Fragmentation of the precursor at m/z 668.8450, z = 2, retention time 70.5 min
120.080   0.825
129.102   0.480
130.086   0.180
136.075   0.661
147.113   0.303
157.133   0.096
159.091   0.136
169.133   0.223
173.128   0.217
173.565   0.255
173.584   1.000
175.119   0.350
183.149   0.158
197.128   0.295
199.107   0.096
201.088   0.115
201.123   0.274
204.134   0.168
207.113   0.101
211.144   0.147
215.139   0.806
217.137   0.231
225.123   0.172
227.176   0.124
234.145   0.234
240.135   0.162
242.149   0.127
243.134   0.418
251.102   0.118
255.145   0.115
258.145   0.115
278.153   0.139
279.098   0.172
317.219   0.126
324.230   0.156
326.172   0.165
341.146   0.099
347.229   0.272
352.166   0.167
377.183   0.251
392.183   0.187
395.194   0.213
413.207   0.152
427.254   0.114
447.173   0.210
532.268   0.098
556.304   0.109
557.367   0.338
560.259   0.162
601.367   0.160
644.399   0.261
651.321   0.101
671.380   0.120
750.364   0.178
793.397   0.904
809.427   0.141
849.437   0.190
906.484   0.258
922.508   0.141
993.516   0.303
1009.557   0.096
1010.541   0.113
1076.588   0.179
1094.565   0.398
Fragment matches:
y1: 147.113
y2: 234.145
y3: 347.229
y5: 557.367
y6: 644.399
y7: 793.397
y8: 906.484
y9: 993.516
y10: 1094.565
b2: 243.134
y1-H2O: 129.102
y1-NH3: 130.086
b2-H2O: 225.123
b3-H2O: 326.172
b4-H2O: 413.207
a2: 215.139
int PII: 324.230
int IC(+45.99)SP: 447.173
Top candidate: ELTSIC(+45.99)SPIISK
Estimated confidence: confident, 99%
Mods: methylthio (MMTS) blocking on C6
Calculated mass: 1335.6778 Da
Bond coverage: 9 of 11
Protein match: Heat shock 70 kDa protein 4 (Hspa4, Q61316)
Residues the ladder does not order: E1-L2, P8-I9

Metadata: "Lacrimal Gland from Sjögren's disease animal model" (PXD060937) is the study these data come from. The sample analysed here came from Mus musculus. Experimental condition: material: lacrimal gland; strain: NOR/LtJ (NOD-derived); health: Sjögren's disease model (dry eye); time: 38 weeks of age; extract: urea lysate, S-Trap tryptic digest. Protease: trypsin. Spectra were recorded on Orbitrap Fusion ETD using HCD fragmentation.